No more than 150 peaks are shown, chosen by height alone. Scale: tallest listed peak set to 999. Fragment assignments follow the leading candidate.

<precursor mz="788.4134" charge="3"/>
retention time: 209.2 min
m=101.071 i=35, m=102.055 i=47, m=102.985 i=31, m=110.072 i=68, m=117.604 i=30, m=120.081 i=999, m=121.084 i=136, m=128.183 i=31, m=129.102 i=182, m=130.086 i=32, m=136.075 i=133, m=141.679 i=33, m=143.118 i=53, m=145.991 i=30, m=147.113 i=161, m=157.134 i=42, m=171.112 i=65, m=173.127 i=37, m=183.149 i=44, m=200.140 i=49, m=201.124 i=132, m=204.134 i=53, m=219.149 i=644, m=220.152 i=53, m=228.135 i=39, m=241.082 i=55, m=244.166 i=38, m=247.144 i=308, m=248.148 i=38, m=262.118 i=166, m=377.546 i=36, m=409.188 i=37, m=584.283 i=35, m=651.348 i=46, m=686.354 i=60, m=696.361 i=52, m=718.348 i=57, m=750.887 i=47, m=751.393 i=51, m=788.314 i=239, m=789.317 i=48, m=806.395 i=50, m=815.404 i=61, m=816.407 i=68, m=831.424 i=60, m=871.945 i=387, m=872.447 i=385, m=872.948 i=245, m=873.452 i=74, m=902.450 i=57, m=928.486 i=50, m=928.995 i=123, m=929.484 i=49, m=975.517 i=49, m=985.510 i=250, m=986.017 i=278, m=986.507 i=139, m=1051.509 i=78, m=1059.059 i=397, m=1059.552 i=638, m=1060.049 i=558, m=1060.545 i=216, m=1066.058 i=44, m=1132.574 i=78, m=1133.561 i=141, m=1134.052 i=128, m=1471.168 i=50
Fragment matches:
147.113 → y1 +K
204.134 → y2 +G
718.348 → y6
831.424 → y7 +L
902.450 → y8 +A
686.354 → y12^2
750.887 → y13^2 +E
815.404 → y14^2 +E
871.945 → y15^2 +L
928.486 → y16^2 +I
985.510 → y17^2 +N
1059.059 → y18^2 +F
1132.574 → y19^2 +F
247.144 → b2 +VF
129.102 → y1-H2O
130.086 → y1-NH3
806.395 → y14-H2O^2
219.149 → a2
200.140 → internal NI-CO
228.135 → internal NI
262.118 → internal FN
409.188 → internal FFN
101.071 → immonium Q
102.055 → immonium E
120.081 → immonium F
121.084 → immonium F+i
220.152 → a2+i
248.148 → b2+i
751.393 → y13^2+i
872.447 → y15^2+i
872.948 → y15^2+2i
873.452 → y15^2+3i
986.017 → y17^2+i
1059.552 → y18^2+i
1060.049 → y18^2+2i
1060.545 → y18^2+3i
Matches:
#1 VFFNILEEARELALQQEEGK: 99%
Elemental formula: C106H167N27O34
Calculated mass: 2362.2169 Da
Mass error: +0.6 ppm
Matched intensity: 76%
Bonds covered: 13 of 19
From protein: Mitochondrial chaperone BCS1 (BCS1L, Q9Y276)
Protein positions: 146-165
Precursor neutral mass: 2362.218 Da
Order not fixed by the main ion series: A9-L12, Q15-E18

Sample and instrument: The material is from Homo sapiens. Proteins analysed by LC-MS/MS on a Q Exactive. Peptides were produced with trypsin as the protease. The fragmentation method was HCD.